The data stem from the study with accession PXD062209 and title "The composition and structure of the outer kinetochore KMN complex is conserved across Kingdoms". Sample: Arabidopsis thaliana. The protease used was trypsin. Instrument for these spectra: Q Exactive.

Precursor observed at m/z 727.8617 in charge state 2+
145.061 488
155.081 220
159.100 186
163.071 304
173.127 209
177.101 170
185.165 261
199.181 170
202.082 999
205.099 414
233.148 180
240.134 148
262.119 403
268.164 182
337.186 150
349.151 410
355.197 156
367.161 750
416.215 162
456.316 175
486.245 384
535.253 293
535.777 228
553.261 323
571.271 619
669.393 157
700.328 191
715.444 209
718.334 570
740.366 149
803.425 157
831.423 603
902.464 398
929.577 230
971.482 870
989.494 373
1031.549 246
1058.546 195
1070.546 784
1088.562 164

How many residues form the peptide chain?
The peptide has 15 residues.

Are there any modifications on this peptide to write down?
No, none.

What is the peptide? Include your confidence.
#1 PGLSTDFLASVFGGS, 99%

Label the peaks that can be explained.
ion	m/z
y2-H2O	145.061
b2	155.081
y2	163.071
int FG-CO	177.101
y3-H2O	202.082
int FG	205.099
int FGG	262.119
b3	268.164
b4-H2O	337.186
y4-H2O	349.151
b4	355.197
y4	367.161
y6-H2O	535.253
y6	553.261
b6	571.271
b7-H2O	700.328
b7	718.334
a8	803.425
b8	831.423
b9	902.464
b10-H2O	971.482
b10	989.494
b11-H2O	1070.546
b11	1088.562

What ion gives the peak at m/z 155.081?
That peak, m/z 155.081, is b2: the first 2 residues (PG), charge 1+.

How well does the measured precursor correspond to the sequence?
That is an error of 0.0 ppm, since the calculated m/z is 727.8617.